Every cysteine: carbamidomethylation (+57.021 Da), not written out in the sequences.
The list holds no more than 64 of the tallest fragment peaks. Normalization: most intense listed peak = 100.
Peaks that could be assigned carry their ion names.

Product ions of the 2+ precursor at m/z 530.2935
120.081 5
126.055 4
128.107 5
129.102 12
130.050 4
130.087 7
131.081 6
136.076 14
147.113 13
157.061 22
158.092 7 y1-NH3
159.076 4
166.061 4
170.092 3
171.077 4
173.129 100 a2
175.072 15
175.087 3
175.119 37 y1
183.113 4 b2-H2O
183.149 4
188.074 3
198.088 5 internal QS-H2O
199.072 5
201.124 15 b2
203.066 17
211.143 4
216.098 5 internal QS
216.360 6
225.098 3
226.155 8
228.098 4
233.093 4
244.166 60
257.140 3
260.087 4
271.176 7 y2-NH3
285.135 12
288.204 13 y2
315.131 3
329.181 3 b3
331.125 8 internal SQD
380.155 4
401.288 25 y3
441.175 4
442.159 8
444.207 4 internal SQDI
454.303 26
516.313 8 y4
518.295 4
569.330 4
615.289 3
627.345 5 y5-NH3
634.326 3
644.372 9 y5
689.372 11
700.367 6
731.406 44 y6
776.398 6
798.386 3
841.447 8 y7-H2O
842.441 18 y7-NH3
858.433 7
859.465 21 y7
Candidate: SLQSQDIIR
Confidence in the match: very high
Mods: none | Theoretical neutral mass: 1058.5720 Da | Precursor error: +0.4 ppm | Share of listed intensity explained: 49% | Bonds covered: 7 of 8 | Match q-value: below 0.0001 | Protein: Formate dehydrogenase iron-sulfur subunit (fdoH, B4F0S3) | Location: 2-10 | Species: Proteus mirabilis | Order not fixed by the main ion series: S1-L2

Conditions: Species in the dataset: Candida albicans and Proteus mirabilis HI4320. Protein digestion was performed with trypsin. Run on Q Exactive HF.